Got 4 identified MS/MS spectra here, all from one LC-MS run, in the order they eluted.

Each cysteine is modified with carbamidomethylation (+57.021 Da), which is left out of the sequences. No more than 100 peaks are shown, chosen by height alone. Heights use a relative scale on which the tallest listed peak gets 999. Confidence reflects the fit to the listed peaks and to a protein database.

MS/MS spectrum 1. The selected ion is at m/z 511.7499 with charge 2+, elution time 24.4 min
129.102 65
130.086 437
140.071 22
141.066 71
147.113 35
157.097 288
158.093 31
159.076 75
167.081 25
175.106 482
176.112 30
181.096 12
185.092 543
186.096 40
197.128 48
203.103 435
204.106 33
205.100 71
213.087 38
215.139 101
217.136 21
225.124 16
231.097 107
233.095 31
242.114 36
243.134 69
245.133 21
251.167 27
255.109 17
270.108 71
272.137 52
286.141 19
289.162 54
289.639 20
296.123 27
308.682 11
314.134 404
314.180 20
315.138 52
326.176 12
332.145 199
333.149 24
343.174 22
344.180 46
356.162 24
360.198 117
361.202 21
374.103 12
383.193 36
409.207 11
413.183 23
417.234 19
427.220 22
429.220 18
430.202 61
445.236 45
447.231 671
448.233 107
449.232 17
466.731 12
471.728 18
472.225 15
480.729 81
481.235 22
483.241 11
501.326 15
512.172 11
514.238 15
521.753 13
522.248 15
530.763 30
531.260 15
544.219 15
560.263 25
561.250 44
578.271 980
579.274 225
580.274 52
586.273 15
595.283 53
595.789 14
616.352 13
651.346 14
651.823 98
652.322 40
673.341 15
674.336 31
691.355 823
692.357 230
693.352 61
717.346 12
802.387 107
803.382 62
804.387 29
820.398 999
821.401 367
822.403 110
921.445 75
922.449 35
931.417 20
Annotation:
289.162: y2
360.198: y3
447.231: y4
578.271: y5
289.639: y5^2
691.355: y6
820.398: y7
921.445: y8
203.103: b2
332.145: b3
158.093: y1-17
272.137: y2-17
343.174: y3-17
429.220: y4-18
430.202: y4-17
560.263: y5-18
561.250: y5-17
673.341: y6-18
674.336: y6-17
802.387: y7-18
185.092: b2-18
314.134: b3-18
427.220: b4-18
175.106: a2
141.066: int SA-18
159.076: int SA
213.087: int TE-18
215.139: int EL-28
217.136: int LM-28
225.124: int EL-18
231.097: int TE
243.134: int EL
245.133: int LM
344.180: int TEL
176.112: a2 iso1
186.096: b2-18 iso1
204.106: b2 iso1
315.138: b3-18 iso1
333.149: b3 iso1
361.202: y3 iso1
448.233: y4 iso1
449.232: y4 iso2
579.274: y5 iso1
580.274: y5 iso2
692.357: y6 iso1
821.401: y7 iso1
822.403: y7 iso2
922.449: y8 iso1
Ranking: {"TTELMSANR": "99%"}
Modified residues: none
Taxon: Dicentrarchus labrax

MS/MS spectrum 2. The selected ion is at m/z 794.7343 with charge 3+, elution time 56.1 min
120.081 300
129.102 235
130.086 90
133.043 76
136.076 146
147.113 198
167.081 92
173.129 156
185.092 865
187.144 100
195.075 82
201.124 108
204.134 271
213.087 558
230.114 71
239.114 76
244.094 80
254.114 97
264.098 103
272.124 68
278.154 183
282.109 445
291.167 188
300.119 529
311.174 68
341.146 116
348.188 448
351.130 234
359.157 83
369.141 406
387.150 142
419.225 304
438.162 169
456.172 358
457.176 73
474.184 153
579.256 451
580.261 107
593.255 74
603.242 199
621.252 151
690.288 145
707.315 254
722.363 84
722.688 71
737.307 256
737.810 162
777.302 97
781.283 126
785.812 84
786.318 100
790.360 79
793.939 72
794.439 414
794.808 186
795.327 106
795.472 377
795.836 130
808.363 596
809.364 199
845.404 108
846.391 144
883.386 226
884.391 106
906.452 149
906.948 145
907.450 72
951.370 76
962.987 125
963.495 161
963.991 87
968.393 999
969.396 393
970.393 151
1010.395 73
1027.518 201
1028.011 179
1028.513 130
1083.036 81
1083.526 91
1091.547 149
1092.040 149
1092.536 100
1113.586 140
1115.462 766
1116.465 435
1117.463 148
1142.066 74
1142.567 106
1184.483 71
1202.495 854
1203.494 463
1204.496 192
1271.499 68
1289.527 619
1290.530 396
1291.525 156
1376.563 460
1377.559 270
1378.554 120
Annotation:
147.113: y1
278.154: y2
883.386: y7
906.452: y15^2
962.987: y16^2
1027.518: y17^2
1091.547: y18^2
1142.066: y19^2
201.124: b2
129.102: y1-18
130.086: y1-17
1083.036: y18-17^2
311.174: b3-18
173.129: a2
136.076: immonium Y
884.391: y7 iso1
906.948: y15^2 iso1
907.450: y15^2 iso2
963.495: y16^2 iso1
963.991: y16^2 iso2
1092.040: y18^2 iso1
1092.536: y18^2 iso2
1142.567: y19^2 iso1
Ranking: {"VTQELSTVRDKLEPYTEDMK": "90%"}
Modified residues: none
Taxon: Dicentrarchus labrax

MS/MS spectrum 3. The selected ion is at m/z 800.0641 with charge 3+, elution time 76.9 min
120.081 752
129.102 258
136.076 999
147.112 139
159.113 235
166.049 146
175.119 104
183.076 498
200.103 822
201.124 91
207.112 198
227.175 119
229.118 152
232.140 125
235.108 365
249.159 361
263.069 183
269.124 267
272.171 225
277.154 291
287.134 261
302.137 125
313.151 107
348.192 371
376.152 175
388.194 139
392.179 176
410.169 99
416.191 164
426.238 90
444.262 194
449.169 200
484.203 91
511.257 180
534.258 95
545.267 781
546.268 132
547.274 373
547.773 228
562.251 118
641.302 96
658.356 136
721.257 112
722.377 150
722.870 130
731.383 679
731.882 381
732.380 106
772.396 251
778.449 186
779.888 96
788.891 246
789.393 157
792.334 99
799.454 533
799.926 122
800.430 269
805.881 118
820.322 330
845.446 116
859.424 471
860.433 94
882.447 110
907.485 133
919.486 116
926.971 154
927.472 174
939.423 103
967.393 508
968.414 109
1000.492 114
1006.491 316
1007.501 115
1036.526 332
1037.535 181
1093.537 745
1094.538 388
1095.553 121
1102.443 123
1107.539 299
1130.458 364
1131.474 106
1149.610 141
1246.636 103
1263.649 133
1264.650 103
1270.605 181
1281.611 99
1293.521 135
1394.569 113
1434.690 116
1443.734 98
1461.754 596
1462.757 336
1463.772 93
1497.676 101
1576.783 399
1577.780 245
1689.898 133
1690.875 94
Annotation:
175.119: y1
272.171: y2
882.447: y8
1093.537: y10
547.274: y10^2
1281.611: y12
641.302: y12^2
1497.676: y14
805.881: y15^2
302.137: b3
449.169: b4
562.251: b5
159.113: a2
534.258: a5
547.773: y10^2 iso1
1094.538: y10 iso1
Ranking: {"SVDM(+15.99)IILLTDGMPNSGESHLPR": "90%"}
Modified residues: oxidation on M4
Probably co-isolated: SRDDSCVFYYTFSNLPSEGR [z=3] - y2 232.140, y5 545.267, y6 658.356, b6 721.257, y7 772.396, b7 820.322, y8 859.424, b8 967.393, y9 1006.491, y10 1107.539, b9 1130.458, y11 1270.605, b10 1293.521, b11 1394.569

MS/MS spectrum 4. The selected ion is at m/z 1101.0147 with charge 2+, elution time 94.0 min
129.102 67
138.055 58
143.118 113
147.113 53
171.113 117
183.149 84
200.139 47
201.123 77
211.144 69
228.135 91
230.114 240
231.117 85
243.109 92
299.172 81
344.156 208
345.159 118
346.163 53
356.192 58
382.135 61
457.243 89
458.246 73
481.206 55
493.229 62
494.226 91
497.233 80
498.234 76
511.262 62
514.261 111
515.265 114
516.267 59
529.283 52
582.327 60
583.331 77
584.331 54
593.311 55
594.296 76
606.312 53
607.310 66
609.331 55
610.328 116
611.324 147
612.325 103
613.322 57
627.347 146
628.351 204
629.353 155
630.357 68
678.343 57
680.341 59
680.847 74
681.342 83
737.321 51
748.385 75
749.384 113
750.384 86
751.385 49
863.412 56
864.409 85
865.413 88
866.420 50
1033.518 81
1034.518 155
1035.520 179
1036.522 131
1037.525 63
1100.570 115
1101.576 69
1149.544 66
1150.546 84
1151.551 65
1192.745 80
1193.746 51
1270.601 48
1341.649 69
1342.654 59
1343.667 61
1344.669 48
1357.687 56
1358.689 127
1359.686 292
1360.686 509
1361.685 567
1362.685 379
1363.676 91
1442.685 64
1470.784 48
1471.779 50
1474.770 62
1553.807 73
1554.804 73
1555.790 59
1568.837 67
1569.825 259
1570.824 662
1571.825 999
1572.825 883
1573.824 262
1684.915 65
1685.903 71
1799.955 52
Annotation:
737.321: y6
1270.601: y10
1341.649: y11
1442.685: y12
171.113: b2
143.118: a2
1342.654: y11 iso1
1343.667: y11 iso2
1344.669: y11 iso3
Ranking: {"GLDSDASLTAFCLIAM(+15.99)QESR": "90%"}
Modified residues: oxidation on M16
Taxon: Dicentrarchus labrax

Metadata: Sample organism: Dicentrarchus labrax. Serum proteins run briefly into SDS-PAGE, excised as a single band, trypsin digested; peptides separated by reverse-phase nanoLC (Vanquish Neo) and analysed label-free on an Orbitrap Exploris 480. Sample details: material: blood serum. Protein cleavage by trypsin. Measurements were performed with Orbitrap Exploris 480 as the instrument.